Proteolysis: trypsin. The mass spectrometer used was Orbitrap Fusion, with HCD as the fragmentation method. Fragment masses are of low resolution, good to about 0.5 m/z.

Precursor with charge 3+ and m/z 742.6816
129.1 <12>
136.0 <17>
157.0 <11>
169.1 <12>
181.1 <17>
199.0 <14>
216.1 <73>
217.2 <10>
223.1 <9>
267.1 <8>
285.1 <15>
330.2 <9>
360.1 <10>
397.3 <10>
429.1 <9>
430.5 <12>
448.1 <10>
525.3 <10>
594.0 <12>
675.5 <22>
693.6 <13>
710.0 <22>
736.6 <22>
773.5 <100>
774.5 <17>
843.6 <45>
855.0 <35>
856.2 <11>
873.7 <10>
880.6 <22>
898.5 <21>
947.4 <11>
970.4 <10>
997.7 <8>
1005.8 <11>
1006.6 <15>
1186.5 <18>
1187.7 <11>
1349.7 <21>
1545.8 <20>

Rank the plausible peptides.
#1 SQNTSYPVYSENTDDKHLK	high

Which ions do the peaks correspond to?
129.1 -> y1-H2O, 136.0 -> Y immonium, 199.0 -> b2-NH3 or y3++, 216.1 -> b2, 330.2 -> b3, 397.3 -> y3, 429.1 -> y7++, 525.3 -> y4, 594.0 -> y10++, 675.5 -> y11++, 773.5 -> y13++, 855.0 -> y14++, 898.5 -> y15++, 970.4 -> y8, 1005.8 -> y17++, 1186.5 -> y10, 1187.7 -> y10 isotope, 1349.7 -> y11, 1545.8 -> y13

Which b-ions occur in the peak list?
b2 and b3.

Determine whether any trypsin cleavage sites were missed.
It contains 1, located after K16.

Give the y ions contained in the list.
y3, y4, y7, y8, y10, y11, y13, y14, y15 and y17.

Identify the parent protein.
Adenomatous polyposis coli protein (Apc, Q61315), residues 1068 to 1086.